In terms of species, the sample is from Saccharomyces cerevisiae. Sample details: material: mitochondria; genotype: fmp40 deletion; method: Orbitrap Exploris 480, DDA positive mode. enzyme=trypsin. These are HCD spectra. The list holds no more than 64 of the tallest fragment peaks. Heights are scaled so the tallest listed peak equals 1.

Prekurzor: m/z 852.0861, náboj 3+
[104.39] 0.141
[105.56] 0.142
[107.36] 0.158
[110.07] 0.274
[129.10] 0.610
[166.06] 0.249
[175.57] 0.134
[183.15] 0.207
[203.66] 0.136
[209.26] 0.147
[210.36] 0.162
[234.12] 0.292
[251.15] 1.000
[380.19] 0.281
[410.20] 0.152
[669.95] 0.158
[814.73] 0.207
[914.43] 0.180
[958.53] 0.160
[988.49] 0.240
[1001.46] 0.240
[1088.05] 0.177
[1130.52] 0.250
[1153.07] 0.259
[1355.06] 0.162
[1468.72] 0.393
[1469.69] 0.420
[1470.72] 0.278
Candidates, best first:
- LHESLYNTKPLQESGYSSANTSK	strong
Mods: none; Chemical formula: C110H172N30O40; Backbone bonds with an ion: 6 of 22; Protein match: MIOREX complex component 6 (MRX6, P48564); Protein's organism: Saccharomyces cerevisiae
Fragment assignments:
914.43: y9
1001.46: y10
1130.52: y11
1468.72: y14
1088.05: y20 2+
251.15: b2
380.19: b3
129.10: y1-H2O
110.07: imm. H